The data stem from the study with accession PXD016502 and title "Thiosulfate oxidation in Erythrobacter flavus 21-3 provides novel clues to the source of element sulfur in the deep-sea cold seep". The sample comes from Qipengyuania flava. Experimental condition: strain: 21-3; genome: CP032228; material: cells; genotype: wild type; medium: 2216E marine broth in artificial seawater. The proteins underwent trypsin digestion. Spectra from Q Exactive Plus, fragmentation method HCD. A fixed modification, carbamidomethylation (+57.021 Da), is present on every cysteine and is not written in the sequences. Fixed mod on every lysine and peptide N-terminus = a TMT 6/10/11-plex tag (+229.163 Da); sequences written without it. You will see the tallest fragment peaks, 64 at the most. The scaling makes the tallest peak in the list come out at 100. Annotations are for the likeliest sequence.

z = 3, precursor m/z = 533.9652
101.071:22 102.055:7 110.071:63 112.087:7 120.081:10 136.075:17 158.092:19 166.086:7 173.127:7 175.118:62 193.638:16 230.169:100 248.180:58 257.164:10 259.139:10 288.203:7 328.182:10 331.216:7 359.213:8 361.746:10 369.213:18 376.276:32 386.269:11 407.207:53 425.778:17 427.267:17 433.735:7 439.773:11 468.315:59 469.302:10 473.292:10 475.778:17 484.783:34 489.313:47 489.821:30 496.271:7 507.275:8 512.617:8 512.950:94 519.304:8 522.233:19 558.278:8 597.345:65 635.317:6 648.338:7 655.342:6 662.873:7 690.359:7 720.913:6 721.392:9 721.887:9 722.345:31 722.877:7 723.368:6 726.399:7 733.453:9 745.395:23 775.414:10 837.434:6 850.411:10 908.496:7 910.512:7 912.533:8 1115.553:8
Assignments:
- immonium Q, 101.071
- immonium R-NH3, 112.087
- y1-NH3+, 158.092
- y1+, 175.118
- b1++, 193.638
- cleaved tag, 230.169
- y2-NH3+, 259.139
- b4-H2O++, 331.216
- b1+, 386.269
- y3+, 407.207
- b6++, 439.773
- b2-NH3+, 468.315
- y4+, 522.233
- y10++, 558.278
- b9++, 597.345
- y5+, 635.317
- b10++, 662.873
- y6+, 722.345
- b5-NH3+, 733.453
- y7+, 850.411
- y10+, 1115.553
Candidates:
1. RVPPAQSIDMTR, probability 99%
Modifications: only the fixed ones; Molecular formula: C65[13C]4H119N20[15N]O20S; Precursor error: -1.7 ppm; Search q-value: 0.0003; Precursor neutral mass: 1598.874 Da; Order taken from the database: P3-A5